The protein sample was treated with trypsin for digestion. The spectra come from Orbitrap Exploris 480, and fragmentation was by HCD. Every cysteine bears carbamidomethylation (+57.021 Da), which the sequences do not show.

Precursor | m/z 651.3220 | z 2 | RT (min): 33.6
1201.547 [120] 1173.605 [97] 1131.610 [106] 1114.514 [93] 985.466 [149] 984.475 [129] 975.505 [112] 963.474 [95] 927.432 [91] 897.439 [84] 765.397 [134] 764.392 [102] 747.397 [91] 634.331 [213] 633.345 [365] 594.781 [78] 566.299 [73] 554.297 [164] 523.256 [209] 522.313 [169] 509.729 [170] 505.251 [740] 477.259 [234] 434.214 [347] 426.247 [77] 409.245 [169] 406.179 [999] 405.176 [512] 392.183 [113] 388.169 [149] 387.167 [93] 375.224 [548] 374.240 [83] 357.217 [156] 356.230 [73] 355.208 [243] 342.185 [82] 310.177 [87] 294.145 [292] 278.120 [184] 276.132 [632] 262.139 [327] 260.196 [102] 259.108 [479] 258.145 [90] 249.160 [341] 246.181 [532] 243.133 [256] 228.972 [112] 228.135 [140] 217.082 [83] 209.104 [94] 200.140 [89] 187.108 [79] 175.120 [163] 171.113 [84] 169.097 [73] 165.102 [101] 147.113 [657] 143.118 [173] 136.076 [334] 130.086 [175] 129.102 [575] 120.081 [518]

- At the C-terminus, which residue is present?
  Lysine (K).

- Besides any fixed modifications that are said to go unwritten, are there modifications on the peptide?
  No, nothing to report.

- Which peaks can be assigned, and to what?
  immonium F 120.081
y1-H2O 129.102
y1-NH3 130.086
a2 143.118
y1 147.113
b2 171.113
y2-H2O 258.145
y3-H2O 357.217
y3 375.224
y8++ 509.729
y10++ 594.781
y9-NH3 1114.514

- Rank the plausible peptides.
  1. LGIHDDEFVEK: 98%